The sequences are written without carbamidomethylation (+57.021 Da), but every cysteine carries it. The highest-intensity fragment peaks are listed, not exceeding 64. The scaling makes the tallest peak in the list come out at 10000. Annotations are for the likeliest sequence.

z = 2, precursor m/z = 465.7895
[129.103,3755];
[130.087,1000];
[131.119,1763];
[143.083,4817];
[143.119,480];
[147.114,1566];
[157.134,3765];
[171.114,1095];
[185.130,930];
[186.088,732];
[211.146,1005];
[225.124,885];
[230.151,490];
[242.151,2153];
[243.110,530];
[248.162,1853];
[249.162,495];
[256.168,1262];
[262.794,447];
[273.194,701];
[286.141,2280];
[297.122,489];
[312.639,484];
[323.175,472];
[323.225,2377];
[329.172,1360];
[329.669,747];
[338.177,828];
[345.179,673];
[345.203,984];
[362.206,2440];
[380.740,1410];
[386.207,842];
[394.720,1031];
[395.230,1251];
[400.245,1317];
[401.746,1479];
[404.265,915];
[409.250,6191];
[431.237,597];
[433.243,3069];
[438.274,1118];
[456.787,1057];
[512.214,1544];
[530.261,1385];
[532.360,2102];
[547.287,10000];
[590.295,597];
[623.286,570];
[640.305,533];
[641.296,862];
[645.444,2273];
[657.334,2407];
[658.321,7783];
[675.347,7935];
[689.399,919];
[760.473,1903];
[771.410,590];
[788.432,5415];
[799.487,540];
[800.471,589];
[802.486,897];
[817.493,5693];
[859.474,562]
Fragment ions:
- 129.103: y_1-H2O
- 130.087: y_1-NH3
- 143.119: a_2
- 147.114: y_1
- 171.114: b_2
- 230.151: y_2-H2O
- 248.162: y_2
- 286.141: b_3
- 323.225: y_5++
- 380.740: y_6++
- 400.245: y_7-H2O++
- 404.265: y_3
- 409.250: y_7++
- 456.787: parent-H2O++
- 532.360: y_4
- 645.444: y_5
- 760.473: y_6
- 799.487: y_7-H2O
- 800.471: y_7-NH3
- 817.493: y_7
Sequences that fit:
* IGDLKRTK, firm
Calculated mass: 929.5658 Da; Precursor mass error: -1.5 ppm; Precursor neutral mass: 929.564 Da

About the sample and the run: Protease used: trypsin. Spectra were recorded on Orbitrap Exploris 480 using HCD fragmentation.